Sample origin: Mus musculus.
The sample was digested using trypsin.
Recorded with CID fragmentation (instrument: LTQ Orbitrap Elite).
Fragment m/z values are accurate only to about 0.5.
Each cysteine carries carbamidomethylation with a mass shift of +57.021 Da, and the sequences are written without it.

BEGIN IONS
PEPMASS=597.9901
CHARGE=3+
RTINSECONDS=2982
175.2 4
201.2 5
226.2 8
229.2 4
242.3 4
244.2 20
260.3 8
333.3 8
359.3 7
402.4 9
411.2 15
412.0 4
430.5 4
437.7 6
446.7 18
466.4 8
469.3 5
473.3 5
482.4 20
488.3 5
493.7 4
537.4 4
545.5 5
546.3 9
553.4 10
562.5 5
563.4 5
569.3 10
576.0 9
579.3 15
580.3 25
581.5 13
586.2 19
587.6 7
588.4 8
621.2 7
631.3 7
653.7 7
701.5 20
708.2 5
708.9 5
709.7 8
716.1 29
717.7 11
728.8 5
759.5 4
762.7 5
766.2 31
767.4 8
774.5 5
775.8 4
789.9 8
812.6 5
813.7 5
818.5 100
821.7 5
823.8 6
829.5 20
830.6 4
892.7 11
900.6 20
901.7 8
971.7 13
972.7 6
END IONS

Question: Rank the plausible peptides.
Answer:
1. GAAHFHSLAAQDNLVLK, confident

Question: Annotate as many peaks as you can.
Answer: y(2)-H2O = 242.3 | y(2) = 260.3 | y(3) = 359.3 | b(8)-H2O++ = 402.4 | b(8)++ = 411.2 | b(9)++ = 446.7 | b(10)++ = 482.4 | b(11)++ = 546.3 | y(16)+++ = 579.3 | y(6) = 701.5 | b(14)++ = 717.7 | y(7)-NH3 = 812.6 | y(7) = 829.5 | y(7) isotope = 830.6 | b(9) = 892.7 | y(8) = 900.6 | y(8) isotope = 901.7 | y(9) = 971.7 | y(9) isotope = 972.7

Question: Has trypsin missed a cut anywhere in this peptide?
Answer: There are none.

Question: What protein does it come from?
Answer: Nebulin-related-anchoring protein (Nrap, Q80XB4), residues 340 to 356.